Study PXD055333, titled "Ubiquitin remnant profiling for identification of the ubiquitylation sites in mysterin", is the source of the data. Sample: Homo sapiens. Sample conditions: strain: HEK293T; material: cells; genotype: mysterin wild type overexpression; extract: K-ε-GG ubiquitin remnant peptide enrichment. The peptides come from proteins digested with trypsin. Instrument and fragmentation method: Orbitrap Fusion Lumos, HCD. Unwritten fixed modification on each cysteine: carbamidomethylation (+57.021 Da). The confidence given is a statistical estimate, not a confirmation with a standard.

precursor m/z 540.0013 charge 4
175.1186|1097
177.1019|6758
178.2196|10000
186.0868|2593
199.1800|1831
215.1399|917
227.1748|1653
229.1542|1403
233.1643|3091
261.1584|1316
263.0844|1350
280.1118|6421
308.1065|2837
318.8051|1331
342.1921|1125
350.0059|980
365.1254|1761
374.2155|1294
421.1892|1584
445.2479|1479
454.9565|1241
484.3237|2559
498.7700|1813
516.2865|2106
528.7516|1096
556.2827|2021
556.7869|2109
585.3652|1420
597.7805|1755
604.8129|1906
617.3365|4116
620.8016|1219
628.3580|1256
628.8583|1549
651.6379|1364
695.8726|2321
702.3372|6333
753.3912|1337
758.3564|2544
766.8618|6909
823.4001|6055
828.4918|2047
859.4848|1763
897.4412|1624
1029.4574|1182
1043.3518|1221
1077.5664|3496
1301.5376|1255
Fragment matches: 175.1186 -> y1; 177.1019 -> a2; 233.1643 -> internal FL-CO; 261.1584 -> internal FL; 280.1118 -> internal FC-CO; 308.1065 -> internal FC; 365.1254 -> b3; 374.2155 -> y3; 421.1892 -> internal CFL; 445.2479 -> y4; 498.7700 -> y8++; 516.2865 -> y5; 556.2827 -> y9++; 556.7869 -> y9++ M+1; 617.3365 -> y6; 620.8016 -> y10++; 651.6379 -> y15+++; 702.3372 -> y11++; 758.3564 -> y12-NH3++; 766.8618 -> y12++; 823.4001 -> y13++; 859.4848 -> y7
Interpretation: GFCFLEYEDHK(+114.04)TAAQAR 0.99
Mods: a diglycine remnant of ubiquitin on K11
Chemical formula: C94H137N27O30S
Monoisotopic mass: 2155.9745 Da
Bond coverage: 14 of 16
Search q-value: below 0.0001
Source protein: Heterogeneous nuclear ribonucleoprotein Q (SYNCRIP, O60506)
Species: Homo sapiens
Precursor neutral mass: 2155.976 Da
Order not shown by the fragments: G1-F2, Q15-A16